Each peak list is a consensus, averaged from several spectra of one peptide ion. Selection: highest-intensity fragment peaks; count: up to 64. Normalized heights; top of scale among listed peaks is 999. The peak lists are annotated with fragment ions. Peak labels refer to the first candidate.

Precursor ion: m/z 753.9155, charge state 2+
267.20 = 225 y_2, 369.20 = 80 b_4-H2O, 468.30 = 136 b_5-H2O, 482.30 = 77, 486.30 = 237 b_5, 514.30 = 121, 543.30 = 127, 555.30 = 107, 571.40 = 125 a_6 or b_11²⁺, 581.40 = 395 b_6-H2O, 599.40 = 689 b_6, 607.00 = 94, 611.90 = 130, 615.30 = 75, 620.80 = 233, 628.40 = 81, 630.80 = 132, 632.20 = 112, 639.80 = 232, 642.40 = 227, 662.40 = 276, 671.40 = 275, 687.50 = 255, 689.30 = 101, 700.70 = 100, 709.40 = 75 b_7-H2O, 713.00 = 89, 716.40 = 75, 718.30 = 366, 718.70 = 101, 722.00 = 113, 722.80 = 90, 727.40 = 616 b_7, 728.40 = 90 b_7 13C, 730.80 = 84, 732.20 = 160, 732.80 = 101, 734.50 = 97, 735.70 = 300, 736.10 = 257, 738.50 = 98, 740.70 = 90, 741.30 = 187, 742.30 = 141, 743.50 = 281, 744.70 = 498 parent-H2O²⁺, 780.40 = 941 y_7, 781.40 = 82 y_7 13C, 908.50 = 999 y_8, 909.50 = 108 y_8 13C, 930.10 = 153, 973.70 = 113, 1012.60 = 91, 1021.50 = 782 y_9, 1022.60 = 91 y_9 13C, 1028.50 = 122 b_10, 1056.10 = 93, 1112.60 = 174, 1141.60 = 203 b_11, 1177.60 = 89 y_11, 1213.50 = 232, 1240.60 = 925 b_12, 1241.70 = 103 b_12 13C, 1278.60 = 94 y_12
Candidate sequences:
1. VETGVIKPGM(ox)IVTF (99%)
Mods: oxidation on M10
Chemical formula: C69H115N15O20S
Calculated mass: 1505.8164 Da

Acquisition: Origin (species): Schizosaccharomyces pombe. Fragmentation method: CID. Low-resolution MS/MS; allow 0.5 m/z on fragment masses.